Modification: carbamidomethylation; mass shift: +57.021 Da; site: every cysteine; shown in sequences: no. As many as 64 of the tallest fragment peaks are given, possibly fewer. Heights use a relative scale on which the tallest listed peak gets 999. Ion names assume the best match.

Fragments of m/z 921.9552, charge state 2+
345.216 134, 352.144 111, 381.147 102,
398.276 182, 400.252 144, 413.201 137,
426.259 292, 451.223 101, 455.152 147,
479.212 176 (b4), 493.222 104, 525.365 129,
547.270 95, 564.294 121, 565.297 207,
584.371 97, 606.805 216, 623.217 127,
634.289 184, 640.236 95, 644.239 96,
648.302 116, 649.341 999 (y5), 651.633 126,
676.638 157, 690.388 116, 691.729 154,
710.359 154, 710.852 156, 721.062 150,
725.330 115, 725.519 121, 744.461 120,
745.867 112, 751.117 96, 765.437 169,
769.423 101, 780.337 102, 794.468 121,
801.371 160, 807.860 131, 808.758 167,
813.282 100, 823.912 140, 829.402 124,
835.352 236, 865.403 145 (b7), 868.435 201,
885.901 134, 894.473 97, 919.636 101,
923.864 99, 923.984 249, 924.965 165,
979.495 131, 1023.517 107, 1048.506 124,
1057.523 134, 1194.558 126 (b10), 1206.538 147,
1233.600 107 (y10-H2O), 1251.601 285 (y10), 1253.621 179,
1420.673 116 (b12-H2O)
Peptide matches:
- VSEYICLSELPFVMR (0.90)
PTMs: only the fixed ones
Chemical formula: C83H131N19O24S2
Monoisotopic mass: 1841.9056 Da
Precursor mass error: -5.3 ppm
Intensity explained: 20%
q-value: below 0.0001
Observed mass: 1841.896 Da

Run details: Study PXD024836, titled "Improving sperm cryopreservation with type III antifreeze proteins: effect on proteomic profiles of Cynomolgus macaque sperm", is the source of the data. The sample: organism: Macaca fascicularis; material: sperm. Protein digestion was performed with trypsin. Spectra were acquired on timsTOF Pro.